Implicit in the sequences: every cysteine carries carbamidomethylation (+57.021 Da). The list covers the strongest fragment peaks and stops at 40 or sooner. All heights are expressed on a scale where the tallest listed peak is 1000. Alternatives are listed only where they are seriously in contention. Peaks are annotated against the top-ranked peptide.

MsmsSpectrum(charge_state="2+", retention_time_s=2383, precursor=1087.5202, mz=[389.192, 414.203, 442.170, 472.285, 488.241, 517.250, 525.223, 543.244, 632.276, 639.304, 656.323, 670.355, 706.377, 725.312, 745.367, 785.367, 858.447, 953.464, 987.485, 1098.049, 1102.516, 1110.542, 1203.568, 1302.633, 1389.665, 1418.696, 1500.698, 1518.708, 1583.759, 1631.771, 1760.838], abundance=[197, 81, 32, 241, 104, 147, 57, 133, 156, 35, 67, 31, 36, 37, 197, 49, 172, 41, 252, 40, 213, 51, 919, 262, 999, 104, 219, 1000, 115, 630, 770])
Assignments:
414.203 b4
517.250 y5
543.244 b5
632.276 y6
639.304 b6-NH3
656.323 b6
745.367 y7
785.367 b7
858.447 y8
953.464 b9-H2O
987.485 y9
1102.516 y10
1203.568 y11
1302.633 y12
1389.665 y13
1500.698 y14-H2O
1518.708 y14
1631.771 y15
1760.838 y16
Top hit: NADIELESVTDEIIDNNGGR 99%
Explained intensity: 86% | Cleavages seen: 12 of 19 | Measured neutral mass: 2173.026 Da | Order taken from the database: N1-I4, N16-R20

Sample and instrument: Taxon: Arabidopsis thaliana. Sample details: material: rosette leaf, StrepTactin affinity eluate. Proteins were subjected to digestion with trypsin. Which instrument? Q Exactive.